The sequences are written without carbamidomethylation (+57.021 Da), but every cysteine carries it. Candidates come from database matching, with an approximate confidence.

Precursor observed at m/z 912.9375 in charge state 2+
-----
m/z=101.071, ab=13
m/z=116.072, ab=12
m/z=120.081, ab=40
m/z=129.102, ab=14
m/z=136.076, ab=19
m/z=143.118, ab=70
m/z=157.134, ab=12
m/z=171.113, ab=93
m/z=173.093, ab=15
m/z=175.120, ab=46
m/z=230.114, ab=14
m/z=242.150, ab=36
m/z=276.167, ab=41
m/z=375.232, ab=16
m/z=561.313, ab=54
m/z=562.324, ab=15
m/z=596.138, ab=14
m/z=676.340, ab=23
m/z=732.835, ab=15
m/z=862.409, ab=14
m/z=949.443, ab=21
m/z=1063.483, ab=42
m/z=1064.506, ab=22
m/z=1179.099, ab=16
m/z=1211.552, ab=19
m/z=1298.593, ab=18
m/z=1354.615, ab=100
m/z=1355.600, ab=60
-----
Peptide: AVATQGSFNSWDWVTR
Conf.: 99%
Other contenders: none found
Modifications: none | Formula: C82H117N23O25 | Error: +0.7 ppm | Intensity explained: 75% | Cleavages seen: 11 of 15 | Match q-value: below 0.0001 | Protein: Contactin-associated protein 1 (CNTNAP1, P78357) | Position in protein: 84-99 | Order not shown by the fragments: A1-V2, T4-Q5, G6-F8
Ions assigned: y1+ (175.120); y2+ (276.167); y3+ (375.232); y4+ (561.313); y5+ (676.340); y6+ (862.409); y7+ (949.443); y8+ (1063.483); y11+ (1354.615); b2+ (171.113); b3+ (242.150); y12-H2O++ (732.835); a2+ (143.118); internal-AT (173.093); internal-TQ (230.114); imm Q (101.071); imm F (120.081)

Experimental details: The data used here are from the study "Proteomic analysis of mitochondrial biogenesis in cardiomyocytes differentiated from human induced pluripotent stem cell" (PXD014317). Organisms in this study: Homo sapiens and Mus musculus. The sample: material: iPSC-derived cardiomyocytes; time: day 39 of differentiation; extract: mitochondria-enriched protein extract. Digestion enzyme: trypsin. Acquisition instrument: Q Exactive.